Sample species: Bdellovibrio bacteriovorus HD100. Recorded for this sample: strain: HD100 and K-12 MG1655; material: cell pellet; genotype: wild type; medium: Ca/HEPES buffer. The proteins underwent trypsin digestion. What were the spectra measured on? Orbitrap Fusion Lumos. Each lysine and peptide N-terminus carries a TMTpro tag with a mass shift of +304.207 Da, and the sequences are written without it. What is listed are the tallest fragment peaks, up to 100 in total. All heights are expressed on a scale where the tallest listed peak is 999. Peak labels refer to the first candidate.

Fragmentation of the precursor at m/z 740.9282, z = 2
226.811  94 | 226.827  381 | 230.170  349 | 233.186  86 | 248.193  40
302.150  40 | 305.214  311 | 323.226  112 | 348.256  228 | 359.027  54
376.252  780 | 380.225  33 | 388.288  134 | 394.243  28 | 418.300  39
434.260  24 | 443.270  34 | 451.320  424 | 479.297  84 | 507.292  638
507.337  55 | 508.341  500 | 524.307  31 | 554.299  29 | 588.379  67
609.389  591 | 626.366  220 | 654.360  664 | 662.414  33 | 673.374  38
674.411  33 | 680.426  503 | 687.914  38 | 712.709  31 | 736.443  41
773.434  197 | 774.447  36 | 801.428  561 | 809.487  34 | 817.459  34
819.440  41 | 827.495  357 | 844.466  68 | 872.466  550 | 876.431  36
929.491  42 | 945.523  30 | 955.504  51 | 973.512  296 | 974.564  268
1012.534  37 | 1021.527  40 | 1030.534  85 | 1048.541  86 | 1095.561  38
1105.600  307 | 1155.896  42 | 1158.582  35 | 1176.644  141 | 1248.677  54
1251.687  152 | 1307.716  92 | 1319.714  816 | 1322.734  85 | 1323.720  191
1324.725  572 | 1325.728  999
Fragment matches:
451.320  y1 +K
508.341  y2 +G
609.389  y3 +T
680.426  y4 +A
827.495  y5 +F
974.564  y6 +F
1105.600  y7 +M
376.252  b1 +A
507.292  b2 +M
654.360  b3 +F
801.428  b4 +F
872.466  b5 +A
973.512  b6 +T
1030.534  b7 +G
662.414  y4-H2O
809.487  y5-H2O
955.504  b6-H2O
348.256  a1
479.297  a2
626.366  a3
773.434  a4
844.466  a5
945.523  a6
305.214  whole tag
Assignment: AMFFATGK - very high, 99%
Chemical formula: C57[13C]14H111N11[15N]4O16S | Calculated monoisotopic mass: 1479.8405 Da | Precursor mass error: +0.9 ppm | Intensity explained: 59% | Backbone bonds with an ion: 7 of 7 | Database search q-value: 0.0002 | Source protein: Putative polysaccharide deacetylase (Bd3279, Q6MI90) | Order not fixed by the main ion series: none